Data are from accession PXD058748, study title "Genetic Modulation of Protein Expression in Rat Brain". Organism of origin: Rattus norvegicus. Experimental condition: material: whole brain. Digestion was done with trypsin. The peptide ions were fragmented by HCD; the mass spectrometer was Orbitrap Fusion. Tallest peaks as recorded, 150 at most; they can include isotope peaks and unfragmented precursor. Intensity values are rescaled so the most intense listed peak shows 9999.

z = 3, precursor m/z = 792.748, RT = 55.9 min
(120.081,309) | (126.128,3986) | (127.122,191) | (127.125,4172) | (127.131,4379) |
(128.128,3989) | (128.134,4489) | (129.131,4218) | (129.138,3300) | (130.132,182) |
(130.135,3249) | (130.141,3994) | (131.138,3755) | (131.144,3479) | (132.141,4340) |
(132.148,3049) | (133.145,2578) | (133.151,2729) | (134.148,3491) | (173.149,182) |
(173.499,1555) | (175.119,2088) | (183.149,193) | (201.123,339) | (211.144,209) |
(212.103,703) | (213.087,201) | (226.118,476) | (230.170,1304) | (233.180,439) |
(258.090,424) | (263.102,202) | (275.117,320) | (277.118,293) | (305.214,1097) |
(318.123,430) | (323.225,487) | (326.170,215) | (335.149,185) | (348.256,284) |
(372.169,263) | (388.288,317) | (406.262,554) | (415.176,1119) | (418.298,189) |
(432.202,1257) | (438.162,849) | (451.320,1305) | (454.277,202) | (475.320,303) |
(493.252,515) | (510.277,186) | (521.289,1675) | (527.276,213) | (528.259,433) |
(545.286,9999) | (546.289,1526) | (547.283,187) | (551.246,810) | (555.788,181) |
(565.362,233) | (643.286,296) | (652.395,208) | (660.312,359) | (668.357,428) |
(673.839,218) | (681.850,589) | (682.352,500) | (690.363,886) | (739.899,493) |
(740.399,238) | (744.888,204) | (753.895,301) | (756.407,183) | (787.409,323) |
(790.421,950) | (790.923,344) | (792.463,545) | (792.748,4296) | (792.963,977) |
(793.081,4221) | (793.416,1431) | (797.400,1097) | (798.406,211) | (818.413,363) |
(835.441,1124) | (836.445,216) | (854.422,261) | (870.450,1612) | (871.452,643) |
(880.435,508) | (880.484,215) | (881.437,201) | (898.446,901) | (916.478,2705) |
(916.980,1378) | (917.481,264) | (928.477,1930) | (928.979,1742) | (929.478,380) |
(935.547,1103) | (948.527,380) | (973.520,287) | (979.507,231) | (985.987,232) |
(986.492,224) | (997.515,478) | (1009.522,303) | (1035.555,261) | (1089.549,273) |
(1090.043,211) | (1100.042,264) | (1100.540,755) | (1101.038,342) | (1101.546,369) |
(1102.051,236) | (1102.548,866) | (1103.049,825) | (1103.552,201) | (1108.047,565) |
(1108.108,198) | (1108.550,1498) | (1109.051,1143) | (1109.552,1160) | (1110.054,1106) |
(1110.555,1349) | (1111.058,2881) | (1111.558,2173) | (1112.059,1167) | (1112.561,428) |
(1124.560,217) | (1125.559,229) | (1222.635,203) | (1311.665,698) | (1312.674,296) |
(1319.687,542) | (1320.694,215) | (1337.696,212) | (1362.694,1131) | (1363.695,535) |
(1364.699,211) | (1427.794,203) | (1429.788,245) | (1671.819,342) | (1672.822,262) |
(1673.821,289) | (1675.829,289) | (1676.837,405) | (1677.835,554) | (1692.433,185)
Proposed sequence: [TMTpro]-TDFETVPQQRPIDLPC[Carbamidomethyl]R (confidence 0.99)
Calculated monoisotopic mass: 2375.2228 Da | Bonds covered: 13 of 16 | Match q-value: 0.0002 | Protein: Protein FAM221A (Fam221a, Q4V8D7) | Residues: 86-102 | Measured neutral mass: 2375.222 Da
Interpreted peaks: immonium F at 120.081; reporter at 126.128; reporter at 127.122; reporter at 127.125; reporter at 127.131; reporter at 128.128; reporter at 128.134; reporter at 129.131; reporter at 129.138; reporter at 130.132; reporter at 130.135; reporter at 130.141; reporter at 131.138; reporter at 131.144; reporter at 132.141; reporter at 132.148; reporter at 133.145; reporter at 133.151; reporter at 134.148; y1+ at 175.119; PI-CO internal at 183.149; TV internal at 201.123; PI internal at 211.144; PQ internal at 226.118; PC[Carbamidomethyl] internal at 258.090; DF internal at 263.102; FE internal at 277.118; cleaved tag at 305.214; y2-NH3+ at 318.123; PID internal at 326.170; y2+ at 335.149; b1+ at 406.262; y3-NH3+ at 415.176; y3+ at 432.202; PQQR internal at 510.277; b2+ at 521.289; y4-H2O+ at 527.276; y4-NH3+ at 528.259; y4+ at 545.286; y4+ M+1 at 546.289; y5-NH3+ at 643.286; y5+ at 660.312; b3+ at 668.357; y11-NH3++ at 681.850; y11-NH3++ M+1 at 682.352; y11++ at 690.363; y12++ at 739.899; y12++ M+1 at 740.399; b10-H2O++ at 744.888; b10++ at 753.895; y13++ at 790.421; y13++ M+1 at 790.923; parent+++ at 792.748; parent+++ M+1 at 793.081; parent+++ M+2 at 793.416; b4+ at 797.400; b4+ M+1 at 798.406; y7+ at 870.450; y7+ M+1 at 871.452; b5-H2O+ at 880.435; b5-H2O+ M+1 at 881.437; b5+ at 898.446; b13++ at 916.478; b13++ M+1 at 916.980; b13++ M+2 at 917.481; y15++ at 928.477; y15++ M+1 at 928.979; y15++ M+2 at 929.478; b6-H2O+ at 979.507; y16++ at 985.987; y16++ M+1 at 986.492; b6+ at 997.515; y8-NH3+ at 1009.522; b8+ at 1222.635; y11-NH3+ at 1362.694; y11-NH3+ M+1 at 1363.695; y11-NH3+ M+2 at 1364.699